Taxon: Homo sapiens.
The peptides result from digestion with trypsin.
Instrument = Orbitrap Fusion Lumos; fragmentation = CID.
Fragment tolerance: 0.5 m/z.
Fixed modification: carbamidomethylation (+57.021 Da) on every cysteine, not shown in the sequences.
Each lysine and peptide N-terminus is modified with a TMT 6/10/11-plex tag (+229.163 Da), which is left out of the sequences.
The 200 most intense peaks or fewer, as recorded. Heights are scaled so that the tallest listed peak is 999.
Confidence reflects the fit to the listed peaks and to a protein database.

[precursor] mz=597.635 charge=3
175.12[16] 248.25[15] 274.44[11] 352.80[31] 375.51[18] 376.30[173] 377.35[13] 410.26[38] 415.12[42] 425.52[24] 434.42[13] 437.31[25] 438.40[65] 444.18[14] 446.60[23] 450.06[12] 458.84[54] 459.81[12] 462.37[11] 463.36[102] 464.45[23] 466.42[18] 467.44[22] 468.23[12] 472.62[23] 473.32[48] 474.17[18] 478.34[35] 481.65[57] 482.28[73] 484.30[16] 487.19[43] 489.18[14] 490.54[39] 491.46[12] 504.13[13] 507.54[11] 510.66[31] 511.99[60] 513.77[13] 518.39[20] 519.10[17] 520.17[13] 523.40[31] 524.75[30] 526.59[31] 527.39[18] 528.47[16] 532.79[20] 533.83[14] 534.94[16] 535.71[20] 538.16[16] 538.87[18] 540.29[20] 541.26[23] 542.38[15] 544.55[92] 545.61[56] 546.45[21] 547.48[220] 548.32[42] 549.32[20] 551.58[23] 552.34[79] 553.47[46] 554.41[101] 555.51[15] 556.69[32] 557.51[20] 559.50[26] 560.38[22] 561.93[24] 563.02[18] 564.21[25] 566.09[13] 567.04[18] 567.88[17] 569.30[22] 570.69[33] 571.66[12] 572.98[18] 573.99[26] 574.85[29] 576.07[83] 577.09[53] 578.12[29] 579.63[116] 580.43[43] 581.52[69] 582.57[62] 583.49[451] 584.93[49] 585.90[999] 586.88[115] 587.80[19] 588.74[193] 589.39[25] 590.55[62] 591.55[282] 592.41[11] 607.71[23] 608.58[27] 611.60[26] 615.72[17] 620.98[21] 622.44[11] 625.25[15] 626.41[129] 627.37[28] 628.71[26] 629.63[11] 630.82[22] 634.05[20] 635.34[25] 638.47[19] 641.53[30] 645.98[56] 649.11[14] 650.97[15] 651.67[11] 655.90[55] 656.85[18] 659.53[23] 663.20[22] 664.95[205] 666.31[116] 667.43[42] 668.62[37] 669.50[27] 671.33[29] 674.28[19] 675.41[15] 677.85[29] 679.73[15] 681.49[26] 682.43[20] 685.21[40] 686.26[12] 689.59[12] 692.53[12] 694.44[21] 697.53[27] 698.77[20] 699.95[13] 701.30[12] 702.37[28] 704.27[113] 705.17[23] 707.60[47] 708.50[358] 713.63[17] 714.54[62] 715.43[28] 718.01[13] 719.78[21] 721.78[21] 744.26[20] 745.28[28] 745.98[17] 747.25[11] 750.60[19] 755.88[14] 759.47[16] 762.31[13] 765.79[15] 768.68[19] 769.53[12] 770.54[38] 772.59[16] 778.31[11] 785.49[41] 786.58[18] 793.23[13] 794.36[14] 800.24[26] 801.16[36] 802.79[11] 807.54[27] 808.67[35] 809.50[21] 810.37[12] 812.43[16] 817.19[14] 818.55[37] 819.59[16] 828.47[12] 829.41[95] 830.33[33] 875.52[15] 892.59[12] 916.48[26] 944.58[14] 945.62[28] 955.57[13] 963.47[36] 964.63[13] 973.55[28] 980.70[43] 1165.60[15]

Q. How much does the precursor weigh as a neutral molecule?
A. In daltons, 1789.883, from (m/z − 1.00728) × 3.

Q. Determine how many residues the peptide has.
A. 13 residues long.

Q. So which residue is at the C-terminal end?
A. Arginine [R].

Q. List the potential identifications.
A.
  DVFLNGSYNDYVR	almost certain

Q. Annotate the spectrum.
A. y3 = 437.31, y4 = 552.34, y5 = 666.31, y6 = 829.41, y7 = 916.48, y8 = 973.55, y9^2 = 544.55, b5 = 818.55, b8-18^2 = 554.41, y5 13C = 667.43, b5 13C = 819.59, y6 13C = 830.33